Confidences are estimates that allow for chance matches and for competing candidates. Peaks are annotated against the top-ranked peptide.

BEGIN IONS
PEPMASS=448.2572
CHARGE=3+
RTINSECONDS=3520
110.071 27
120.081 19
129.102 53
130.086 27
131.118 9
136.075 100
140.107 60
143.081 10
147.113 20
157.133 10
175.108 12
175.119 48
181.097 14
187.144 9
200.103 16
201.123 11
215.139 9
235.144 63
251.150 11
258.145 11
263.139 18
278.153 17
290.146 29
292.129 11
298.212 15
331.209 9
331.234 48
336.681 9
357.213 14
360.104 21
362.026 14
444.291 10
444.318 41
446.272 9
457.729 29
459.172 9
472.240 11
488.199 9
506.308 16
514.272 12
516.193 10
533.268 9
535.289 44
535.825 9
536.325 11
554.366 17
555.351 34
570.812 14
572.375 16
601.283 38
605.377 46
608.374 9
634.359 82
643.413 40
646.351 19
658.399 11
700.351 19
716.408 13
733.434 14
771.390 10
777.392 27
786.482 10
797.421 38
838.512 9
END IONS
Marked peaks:
147.113	y1
331.234	y2
444.318	y3
572.375	y4
643.413	y5
357.213	b3
472.240	b4
601.283	b5
700.351	b6
771.390	b7
129.102	y1-H2O
130.086	y1-NH3
554.366	y4-H2O
555.351	y4-NH3
360.104	int(DDE)
459.172	int(DDEV)
488.199	int(KDDE)
Best candidate: LKDDEVAQLK[+56.0262]K
Confidence: 0.90
Monoisotopic mass: 1341.7504 Da; Error: -0.5 ppm; Matched intensity: 30%; Taxon: Homo sapiens

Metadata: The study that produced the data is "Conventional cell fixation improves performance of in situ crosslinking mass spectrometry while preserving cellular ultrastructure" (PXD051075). The study covers Escherichia coli and Homo sapiens. Enzyme: trypsin. Mass spectrometer: Orbitrap Eclipse. Fragmentation method: HCD.